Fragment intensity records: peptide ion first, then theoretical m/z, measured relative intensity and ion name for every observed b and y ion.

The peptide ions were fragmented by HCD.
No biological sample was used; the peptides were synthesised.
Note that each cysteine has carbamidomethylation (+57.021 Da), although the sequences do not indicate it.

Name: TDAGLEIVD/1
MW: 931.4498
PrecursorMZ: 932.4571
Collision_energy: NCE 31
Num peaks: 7
217.082 15 b2
233.113 15 y2
288.119 11 b3
345.140 34 b4
458.225 43 b5
587.267 100 b6
700.351 38 b7

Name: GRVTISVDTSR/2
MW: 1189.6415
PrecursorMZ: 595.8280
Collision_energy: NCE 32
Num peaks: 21
175.119 23 y1
214.130 16 b2
262.151 4 y2
313.198 4 b3
363.199 100 y3
414.246 3 b4
414.732 2 b8(2+)
465.256 2 b9(2+)
478.226 6 y4
527.330 7 b5
567.317 2 y10(2+)
577.294 6 y5
614.362 6 b6
664.326 31 y6
713.430 9 b7
777.410 16 y7
828.457 91 b8
878.458 26 y8
929.505 7 b9
977.526 27 y9
1016.537 8 b10

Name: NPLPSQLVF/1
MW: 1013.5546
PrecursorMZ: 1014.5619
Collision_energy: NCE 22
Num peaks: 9
212.103 4 b2
325.187 8 b3
509.272 3 b5
637.330 13 b6
690.382 100 y6
750.414 34 b7
803.466 24 y7
849.483 53 b8
900.519 21 y8

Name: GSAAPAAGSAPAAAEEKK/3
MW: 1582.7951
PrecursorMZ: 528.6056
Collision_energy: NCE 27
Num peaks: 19
145.061 2 b2
216.098 11 b3
275.208 2 y2
287.135 14 b4
384.188 2 b5
422.232 6 y8(2+)
455.225 4 b6
529.777 3 y11(2+)
565.296 7 y12(2+)
600.815 5 y13(2+)
604.330 1 y5
649.341 100 y14(2+)
675.367 1 y6
684.859 9 y15(2+)
720.378 4 y16(2+)
843.457 8 y8
914.494 2 y9
1058.548 2 y11
1129.585 2 y12

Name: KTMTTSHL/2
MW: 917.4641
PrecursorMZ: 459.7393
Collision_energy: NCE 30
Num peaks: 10
132.102 67 y1
230.150 13 b2
269.161 60 y2
356.193 27 y3
361.190 2 b3
394.192 33 b7(2+)
457.241 18 y4
558.288 38 y5
650.318 18 b6
790.376 100 y7

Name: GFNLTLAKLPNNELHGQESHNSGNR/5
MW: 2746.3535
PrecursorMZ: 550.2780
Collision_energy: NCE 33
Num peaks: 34
175.119 24 y1
205.097 24 b2
319.140 24 b3
342.662 15 y6(2+)
346.183 8 y3
386.178 17 y7(2+)
408.182 20 y11(3+)
432.224 4 b4
433.215 34 y4
450.700 4 y8(2+)
533.272 7 b5
543.240 34 y10(2+)
547.258 60 y5
597.270 97 y16(3+)
611.769 64 y11(2+)
634.965 27 y17(3+)
668.311 26 y12(2+)
677.663 16 y18(3+)
701.342 20 y19(3+)
732.832 7 y13(2+)
739.037 7 y20(3+)
771.349 13 y7
772.719 11 y21(3+)
789.854 11 y14(2+)
846.875 18 y15(2+)
895.402 100 y16(2+)
900.392 12 y8
951.944 19 y17(2+)
1015.991 6 y18(2+)
1028.450 5 y9
1051.510 5 y19(2+)
1085.472 30 y10
1222.531 10 y11
1335.615 4 y12

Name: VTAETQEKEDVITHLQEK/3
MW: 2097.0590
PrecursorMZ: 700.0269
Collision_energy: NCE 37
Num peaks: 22
147.113 56 y1
201.123 51 b2
276.155 19 y2
327.682 14 y5(2+)
378.206 13 y6(2+)
404.214 28 y3
517.298 58 y4
654.357 40 y5
670.364 16 y11(2+)
734.886 12 y12(2+)
755.405 100 y6
791.391 10 b14(2+)
849.439 25 y14(2+)
868.489 40 y7
913.960 11 y15(2+)
949.479 19 y16(2+)
967.557 18 y8
1016.490 13 b9
1082.584 26 y9
1131.516 24 b10
1211.627 23 y10
1339.722 22 y11

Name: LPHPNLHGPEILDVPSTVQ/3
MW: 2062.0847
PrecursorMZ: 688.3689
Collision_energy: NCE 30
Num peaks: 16
147.076 82 y1
211.144 3 b2
246.145 19 y2
348.203 7 b3
531.277 7 y5
546.783 5 b10(2+)
603.325 12 b11(2+)
659.867 14 b12(2+)
717.380 96 b13(2+)
752.904 15 y14(2+)
766.915 100 b14(2+)
809.442 5 b7
815.441 7 b15(2+)
909.481 9 b17(2+)
1433.754 4 b13
1532.822 10 b14

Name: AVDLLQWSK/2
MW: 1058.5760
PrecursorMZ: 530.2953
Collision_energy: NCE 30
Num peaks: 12
147.113 4 y1
171.113 34 b2
234.145 7 y2
286.140 32 b3
399.224 6 b4
420.224 21 y3
512.308 2 b5
548.283 18 y4
661.367 30 y5
774.451 19 y6
889.478 100 y7
988.546 2 y8

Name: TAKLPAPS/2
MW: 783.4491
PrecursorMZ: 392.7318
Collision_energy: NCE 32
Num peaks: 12
173.092 5 b2
203.103 100 y2
256.166 3 b5(2+)
274.140 2 y3
301.187 7 b3
371.193 8 y4
414.271 30 b4
484.277 2 y5
511.324 4 b5
582.361 25 b6
612.372 6 y6
683.409 2 y7

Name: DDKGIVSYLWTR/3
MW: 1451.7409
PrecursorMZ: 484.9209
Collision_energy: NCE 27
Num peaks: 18
175.119 7 y1
231.627 4 y3(2+)
276.167 14 y2
288.169 10 y4(2+)
358.185 4 b7(2+)
359.156 1 b3
369.700 3 y5(2+)
413.216 1 y6(2+)
416.178 3 b4
462.246 100 y3
529.262 22 b5
575.330 53 y4
628.330 13 b6
715.362 18 b7
738.393 14 y5
825.425 16 y6
878.425 19 b8
991.509 2 b9

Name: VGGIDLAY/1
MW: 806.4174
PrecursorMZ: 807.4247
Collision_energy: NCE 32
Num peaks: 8
157.097 7 b2
182.081 13 y1
214.119 39 b3
253.118 20 y2
327.203 13 b4
442.230 100 b5
555.314 17 b6
626.351 16 b7

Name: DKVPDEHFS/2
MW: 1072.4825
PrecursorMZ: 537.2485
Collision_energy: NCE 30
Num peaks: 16
244.129 48 b2
253.118 5 y2
343.198 55 b3
366.153 3 y6(2+)
390.177 9 y3
411.193 11 b7(2+)
415.688 3 y7(2+)
479.735 3 y8(2+)
484.727 4 b8(2+)
519.220 12 y4
555.277 1 b5
634.247 3 y5
684.320 2 b6
731.299 100 y6
821.379 7 b7
830.368 23 y7

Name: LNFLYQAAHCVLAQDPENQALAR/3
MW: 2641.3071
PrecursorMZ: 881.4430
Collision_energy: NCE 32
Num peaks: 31
175.119 6 y1
228.134 36 b2
246.156 6 y2
359.240 3 y3
375.203 27 b3
430.277 7 y4
449.741 19 y8(2+)
488.287 4 b4
507.254 3 y9(2+)
558.336 4 y5
609.790 2 b10(2+)
672.379 14 y6
801.421 8 y7
861.423 3 y15(2+)
898.474 100 y8
932.460 1 y17(2+)
996.489 2 y18(2+)
1013.501 20 y9
1058.542 2 b9
1078.021 6 y19(2+)
1134.563 3 y20(2+)
1141.560 14 y10
1208.097 3 y21(2+)
1212.597 14 y11
1218.572 5 b10
1317.641 8 b11
1325.681 8 y12
1430.725 5 b12
1501.762 4 b13
1584.780 3 y14
1744.848 1 b15